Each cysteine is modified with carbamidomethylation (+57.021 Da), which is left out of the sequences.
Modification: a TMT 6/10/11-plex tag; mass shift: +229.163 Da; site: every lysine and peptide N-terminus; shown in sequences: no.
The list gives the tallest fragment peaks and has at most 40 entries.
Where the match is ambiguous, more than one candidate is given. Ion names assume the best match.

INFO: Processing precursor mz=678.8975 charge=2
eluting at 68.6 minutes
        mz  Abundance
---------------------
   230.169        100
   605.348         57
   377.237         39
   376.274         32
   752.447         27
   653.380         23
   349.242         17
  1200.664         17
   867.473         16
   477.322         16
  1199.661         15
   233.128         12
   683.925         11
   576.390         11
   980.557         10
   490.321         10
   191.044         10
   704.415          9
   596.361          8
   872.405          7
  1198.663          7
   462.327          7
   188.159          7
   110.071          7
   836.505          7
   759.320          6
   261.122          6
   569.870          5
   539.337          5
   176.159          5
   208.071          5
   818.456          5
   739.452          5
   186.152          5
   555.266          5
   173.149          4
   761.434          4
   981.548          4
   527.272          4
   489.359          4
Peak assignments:
y1+: 376.274
y2+: 539.337
y3+: 596.361
y4+: 653.380
y5+: 752.447
y6+: 867.473
y7+: 980.557
b1+: 377.237
b2+: 490.321
b3+: 605.348
b4+: 704.415
b5+: 761.434
b6+: 818.456
a1+: 349.242
a2+: 462.327
cleaved tag: 230.169
Candidate sequences: {"FIDVGGYK": 0.99}
Modifications: only the fixed ones
Molecular formula: C59[13C]8H103N11[15N]2O16
Mass error: -3.7 ppm
Backbone bonds with an ion: 7 of 7
Organism: Mus musculus

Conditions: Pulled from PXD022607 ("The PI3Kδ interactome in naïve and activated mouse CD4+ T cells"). Source species: Mus musculus. Conditions of this sample: material: CD4+ T cell blasts; extract: streptavidin affinity purification; mixed: p110δ-AviTag vs control pull-down, unstimulated vs TCR-stimulated. Digested with trypsin. Setup: Q Exactive Plus, HCD.